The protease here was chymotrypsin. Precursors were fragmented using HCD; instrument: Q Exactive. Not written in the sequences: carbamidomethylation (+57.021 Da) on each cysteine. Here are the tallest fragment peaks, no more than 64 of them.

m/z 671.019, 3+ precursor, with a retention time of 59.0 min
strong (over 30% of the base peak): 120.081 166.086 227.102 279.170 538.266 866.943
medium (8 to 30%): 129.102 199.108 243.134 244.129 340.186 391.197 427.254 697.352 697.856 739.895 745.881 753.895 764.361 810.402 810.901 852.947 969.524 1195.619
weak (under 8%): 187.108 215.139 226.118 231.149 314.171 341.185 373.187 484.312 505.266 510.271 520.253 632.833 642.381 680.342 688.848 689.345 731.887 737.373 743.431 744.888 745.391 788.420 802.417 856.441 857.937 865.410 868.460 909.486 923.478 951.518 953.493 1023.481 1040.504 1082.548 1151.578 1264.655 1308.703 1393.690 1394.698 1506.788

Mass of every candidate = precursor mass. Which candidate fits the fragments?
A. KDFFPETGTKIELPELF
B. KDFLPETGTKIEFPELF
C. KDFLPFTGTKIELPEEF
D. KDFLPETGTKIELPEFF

A

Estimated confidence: firm, 99%
Peaks accounted for: y1+ 166.086, y2+ 279.170, y4+ 505.266, b2+ 244.129, b3+ 391.197, b4+ 538.266, b6+ 764.361, b7+ 865.410, b9+ 1023.481, b10+ 1151.578, b11+ 1264.655, b11++ 632.833, b12+ 1393.690, b12++ 697.352, b13+ 1506.788, b13++ 753.895, b14++ 802.417, b15++ 866.943, b16++ 923.478, b2-H2O+ 226.118, b2-NH3+ 227.102, b3-H2O+ 373.187, b4-H2O+ 520.253, b13-H2O++ 744.888, b15-H2O++ 857.937, a4+ 510.271, internal-IE-CO 215.139, internal-IE 243.134, internal-ELP 340.186, internal-KIEL 484.312, immonium F 120.081, b12++ isotope 697.856, b13-H2O++ isotope 745.391, b12+ isotope 1394.698